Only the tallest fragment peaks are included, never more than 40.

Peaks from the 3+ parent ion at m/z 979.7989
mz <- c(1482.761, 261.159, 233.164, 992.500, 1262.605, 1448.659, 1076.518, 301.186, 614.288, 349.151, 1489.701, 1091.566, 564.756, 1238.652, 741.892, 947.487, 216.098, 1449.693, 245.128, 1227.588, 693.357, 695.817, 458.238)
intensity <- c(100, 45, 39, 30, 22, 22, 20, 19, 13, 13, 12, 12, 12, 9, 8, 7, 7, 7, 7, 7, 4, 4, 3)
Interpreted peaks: y2-NH3 245.128 | b10++ 564.756 | b11++ 614.288 | b12++ 695.817 | y9 947.487 | y10 1076.518 | b11 1227.588 | y11 1262.605 | y12 1448.659 | b13 1489.701
Peptide: QGTRPTWGDEVYVWWEDDSGVVLRS (0.90)
Mods: none | Chemical formula: C132H189N35O42 | Explained intensity: 30% | Backbone bonds with an ion: 7 of 24 | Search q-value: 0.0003 | From protein: Spermidine/putrescine import ATP-binding protein PotA (spuF, Q88CK1) | Position in protein: 356-380 | Organism: Pseudomonas putida
Probably mixed in: FLSQPFFVAEVFTGSPGK (2+), giving b2 261.159 | y3 301.186 | y7 693.357 | y10 992.500 | y11 1091.566 | y14 1482.761

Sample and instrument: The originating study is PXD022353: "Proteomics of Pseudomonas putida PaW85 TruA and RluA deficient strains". Sample organism: Pseudomonas putida KT2440. Recorded for this sample: strain: PaW85 (KT2440 isogenic); material: whole cells; genotype: rluA deletion; medium: M9 glucose + casamino acids; time: mid-log phase. Digestion: trypsin. Measurements were performed with LTQ Orbitrap XL as the instrument.